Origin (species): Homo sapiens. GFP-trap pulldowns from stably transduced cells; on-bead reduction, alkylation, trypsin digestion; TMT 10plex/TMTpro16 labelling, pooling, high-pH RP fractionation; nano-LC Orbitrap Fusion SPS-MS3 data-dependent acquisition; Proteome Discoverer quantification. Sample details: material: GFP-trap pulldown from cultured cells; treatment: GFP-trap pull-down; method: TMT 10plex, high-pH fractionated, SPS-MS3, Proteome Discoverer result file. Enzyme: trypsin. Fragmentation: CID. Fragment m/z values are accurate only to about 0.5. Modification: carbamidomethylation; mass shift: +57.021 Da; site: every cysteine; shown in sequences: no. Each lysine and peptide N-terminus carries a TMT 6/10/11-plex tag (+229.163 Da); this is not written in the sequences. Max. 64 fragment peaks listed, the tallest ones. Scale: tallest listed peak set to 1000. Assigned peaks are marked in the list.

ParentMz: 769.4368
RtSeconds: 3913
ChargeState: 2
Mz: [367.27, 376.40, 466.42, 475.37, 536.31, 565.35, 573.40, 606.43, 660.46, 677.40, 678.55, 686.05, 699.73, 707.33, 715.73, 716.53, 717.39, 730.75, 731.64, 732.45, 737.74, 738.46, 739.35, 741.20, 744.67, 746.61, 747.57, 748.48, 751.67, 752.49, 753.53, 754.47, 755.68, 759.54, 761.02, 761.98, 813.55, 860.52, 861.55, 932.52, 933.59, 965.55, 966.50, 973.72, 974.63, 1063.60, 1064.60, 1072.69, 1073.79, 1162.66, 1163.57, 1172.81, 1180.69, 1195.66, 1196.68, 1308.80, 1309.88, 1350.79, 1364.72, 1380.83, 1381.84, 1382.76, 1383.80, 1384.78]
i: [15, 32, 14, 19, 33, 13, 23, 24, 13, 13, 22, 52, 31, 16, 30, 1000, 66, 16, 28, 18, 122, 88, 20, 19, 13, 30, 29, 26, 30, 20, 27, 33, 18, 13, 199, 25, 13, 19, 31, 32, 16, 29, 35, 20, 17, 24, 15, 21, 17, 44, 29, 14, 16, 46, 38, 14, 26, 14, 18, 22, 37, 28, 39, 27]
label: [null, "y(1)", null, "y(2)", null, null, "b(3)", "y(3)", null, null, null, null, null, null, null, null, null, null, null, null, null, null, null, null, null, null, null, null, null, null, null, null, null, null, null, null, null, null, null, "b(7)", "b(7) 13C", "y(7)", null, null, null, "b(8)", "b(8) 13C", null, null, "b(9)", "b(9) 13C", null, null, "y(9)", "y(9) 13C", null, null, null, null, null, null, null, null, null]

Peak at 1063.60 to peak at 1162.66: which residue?
Subtraction gives 99.06, which matches the residue mass of valine (V) (99.07).

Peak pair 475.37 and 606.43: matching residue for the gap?
gap=131.06; residue=methionine (M); residue mass=131.04

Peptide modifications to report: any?
None to report.

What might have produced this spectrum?
* LTESNSAMVK - 99%